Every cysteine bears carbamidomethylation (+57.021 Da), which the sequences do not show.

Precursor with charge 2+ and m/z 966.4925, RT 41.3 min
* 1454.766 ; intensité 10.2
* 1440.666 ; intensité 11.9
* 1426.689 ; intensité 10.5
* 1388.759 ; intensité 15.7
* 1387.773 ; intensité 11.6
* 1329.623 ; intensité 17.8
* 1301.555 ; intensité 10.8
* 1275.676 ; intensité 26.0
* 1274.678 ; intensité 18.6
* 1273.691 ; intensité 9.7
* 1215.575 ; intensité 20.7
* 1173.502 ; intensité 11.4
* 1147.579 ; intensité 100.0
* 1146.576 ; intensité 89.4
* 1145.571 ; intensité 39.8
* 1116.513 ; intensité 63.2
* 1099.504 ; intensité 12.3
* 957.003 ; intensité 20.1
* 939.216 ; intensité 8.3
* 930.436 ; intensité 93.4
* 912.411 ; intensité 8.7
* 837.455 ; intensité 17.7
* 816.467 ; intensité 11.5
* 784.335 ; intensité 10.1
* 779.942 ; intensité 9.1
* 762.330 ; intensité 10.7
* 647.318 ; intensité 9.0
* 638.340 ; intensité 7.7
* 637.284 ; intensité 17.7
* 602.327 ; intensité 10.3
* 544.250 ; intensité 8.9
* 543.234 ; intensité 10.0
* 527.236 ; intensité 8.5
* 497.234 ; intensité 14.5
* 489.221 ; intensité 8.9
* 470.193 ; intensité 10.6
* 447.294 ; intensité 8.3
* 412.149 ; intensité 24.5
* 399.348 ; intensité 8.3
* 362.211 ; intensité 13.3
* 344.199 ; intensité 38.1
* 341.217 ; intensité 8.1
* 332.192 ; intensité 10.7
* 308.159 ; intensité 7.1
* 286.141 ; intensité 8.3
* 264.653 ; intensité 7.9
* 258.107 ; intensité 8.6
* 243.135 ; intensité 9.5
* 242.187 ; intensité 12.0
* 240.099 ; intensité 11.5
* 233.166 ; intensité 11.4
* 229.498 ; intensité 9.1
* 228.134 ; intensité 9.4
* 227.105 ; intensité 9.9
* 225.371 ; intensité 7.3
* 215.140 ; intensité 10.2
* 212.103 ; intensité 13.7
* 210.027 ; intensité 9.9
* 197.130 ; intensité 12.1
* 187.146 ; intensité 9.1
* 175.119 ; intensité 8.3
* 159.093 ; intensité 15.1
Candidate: LTFLQNVWPADEWNAK
Assignment confidence: very high
Close rivals: -
Modifications: none
Matched intensity: 34%
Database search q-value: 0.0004
Measured neutral mass: 1930.970 Da
Order not shown by the fragments: L1-T2, L4-Q5, P9-A10, E12-W13, N14-K16
Fragment annotation: 159.093 is imm W, 187.146 is a2, 197.130 is b2-H2O, 215.140 is b2, 332.192 is y3, 344.199 is b3-H2O, 362.211 is b3, 647.318 is y5, 762.330 is y6, 816.467 is b7, 912.411 is y8-H2O, 930.436 is y8, 1099.504 is y9-NH3, 1116.513 is y9, 1215.575 is y10, 1329.623 is y11, 1440.666 is y12-NH3

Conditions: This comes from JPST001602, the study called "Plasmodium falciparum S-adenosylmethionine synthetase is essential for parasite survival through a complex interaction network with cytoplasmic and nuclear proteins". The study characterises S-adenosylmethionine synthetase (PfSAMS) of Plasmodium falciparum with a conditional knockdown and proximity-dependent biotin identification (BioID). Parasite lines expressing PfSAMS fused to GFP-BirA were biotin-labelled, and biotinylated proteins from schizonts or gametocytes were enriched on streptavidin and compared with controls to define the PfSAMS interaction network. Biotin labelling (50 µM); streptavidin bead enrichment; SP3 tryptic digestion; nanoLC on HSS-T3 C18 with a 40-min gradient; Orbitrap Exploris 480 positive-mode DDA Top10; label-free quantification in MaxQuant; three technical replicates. Recorded for this sample: organism: Plasmodium falciparum; strain: NF54; extract: streptavidin pull-down of biotinylated proteins; method: nanoLC-MS/MS Orbitrap Exploris 480 DDA positive mode. Proteins were digested with trypsin. The peptide ions were fragmented by HCD.